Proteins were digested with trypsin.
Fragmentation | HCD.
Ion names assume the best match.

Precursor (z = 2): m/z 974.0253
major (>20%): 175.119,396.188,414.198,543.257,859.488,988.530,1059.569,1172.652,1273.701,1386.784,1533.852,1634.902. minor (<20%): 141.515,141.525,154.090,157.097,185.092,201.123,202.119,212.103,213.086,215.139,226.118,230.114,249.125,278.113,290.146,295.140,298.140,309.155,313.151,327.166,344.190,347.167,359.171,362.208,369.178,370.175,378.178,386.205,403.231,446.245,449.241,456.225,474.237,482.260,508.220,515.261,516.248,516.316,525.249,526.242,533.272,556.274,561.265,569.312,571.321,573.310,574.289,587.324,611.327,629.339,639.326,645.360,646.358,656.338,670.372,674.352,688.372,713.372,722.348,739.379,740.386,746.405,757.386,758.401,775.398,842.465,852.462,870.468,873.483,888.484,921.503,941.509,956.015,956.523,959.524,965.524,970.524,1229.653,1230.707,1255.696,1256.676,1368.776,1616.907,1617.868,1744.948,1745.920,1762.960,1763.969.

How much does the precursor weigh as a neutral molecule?
With 1.00728 as the proton mass, (m/z − 1.00728) × 2 = 1946.036 Da.

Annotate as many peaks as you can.
1273.701: y11, 1059.569: y9, 1386.784: y12, 1172.652: y10, 1533.852: y13, 988.530: y8, 175.119: y1, 1634.902: y14, 859.488: y7, 396.188: b4-H2O, 543.257: b5-H2O, 414.198: b4, 226.118: internal PQ, 309.155: internal PQT-H2O, 746.405: y6, 516.316: y4, 561.265: b5, 533.272: a5, 656.338: b6-H2O, 674.352: b6, 313.151: b3, 327.166: internal PQT, 157.097: a2, 757.386: b7-H2O, 1763.969: y15 13C, 185.092: b2, 295.140: b3-H2O, 646.358: a6, 1762.960: y15, 870.468: b8-H2O, 403.231: y3, 775.398: b7, 645.360: y5, 474.237: internal PQTF, 230.114: internal QT, 212.103: internal QT-H2O, 386.205: y3-NH3, 290.146: y2, 1368.776: y12-H2O, 587.324: internal PQTFL, 1255.696: y11-H2O, 970.524: y8-H2O, 1745.920: y15-NH3, 1256.676: y11-NH3, 249.125: internal TF, 941.509: b9-H2O, 202.119: internal QT-CO, 1617.868: y14-NH3, 362.208: internal TFL, 921.503: y16-H2O 2+, 688.372: internal PQTFLT, 959.524: b9, 842.465: y7-NH3, 888.484: b8, 215.139: internal LT, 1744.948: y15-H2O

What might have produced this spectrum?
SPQTFLTLAELTEIIDR
Reliability: 99%
Not ruled out: n/a

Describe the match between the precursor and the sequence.
Calc. m/z 974.0253, error 0.0 ppm.